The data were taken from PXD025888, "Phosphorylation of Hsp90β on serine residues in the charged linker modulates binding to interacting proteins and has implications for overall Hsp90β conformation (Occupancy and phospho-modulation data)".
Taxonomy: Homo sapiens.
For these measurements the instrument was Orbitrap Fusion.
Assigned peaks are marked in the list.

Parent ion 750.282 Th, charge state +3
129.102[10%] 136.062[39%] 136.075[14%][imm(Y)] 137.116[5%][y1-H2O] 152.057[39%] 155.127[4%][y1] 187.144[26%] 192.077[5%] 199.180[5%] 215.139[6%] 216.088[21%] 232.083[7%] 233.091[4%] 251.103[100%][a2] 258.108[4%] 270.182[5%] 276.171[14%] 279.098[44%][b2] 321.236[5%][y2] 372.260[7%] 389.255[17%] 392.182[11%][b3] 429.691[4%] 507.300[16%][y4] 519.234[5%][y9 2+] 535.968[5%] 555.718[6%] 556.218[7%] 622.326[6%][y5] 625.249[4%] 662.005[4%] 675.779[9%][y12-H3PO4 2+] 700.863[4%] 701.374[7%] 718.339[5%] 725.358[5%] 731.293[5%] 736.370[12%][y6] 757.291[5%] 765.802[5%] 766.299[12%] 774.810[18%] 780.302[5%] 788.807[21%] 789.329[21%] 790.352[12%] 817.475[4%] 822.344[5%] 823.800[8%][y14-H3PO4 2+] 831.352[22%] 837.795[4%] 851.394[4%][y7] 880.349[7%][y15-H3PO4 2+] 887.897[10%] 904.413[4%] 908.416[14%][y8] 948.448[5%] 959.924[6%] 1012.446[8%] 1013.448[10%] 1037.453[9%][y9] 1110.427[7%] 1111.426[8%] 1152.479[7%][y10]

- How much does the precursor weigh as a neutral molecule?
  It is 2247.824 Da, since (m/z − 1.00728) × 3 gives that value.

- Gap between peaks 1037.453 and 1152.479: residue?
  The match is aspartate (D): gap 115.026, residue mass 115.027.

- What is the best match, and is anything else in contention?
  DYLLS(+79.97)ES(+79.97)EDEGDNDGER(+10.01)K(+8.01) (prob. 0.99)

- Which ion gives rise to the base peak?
  That's a2 at m/z 251.103, in other words the first 2 residues (DY), charge 1+, minus CO.

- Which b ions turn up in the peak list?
  b2 and b3.

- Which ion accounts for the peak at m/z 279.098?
  m/z 279.098: b2, the first 2 residues (DY), charge 1+.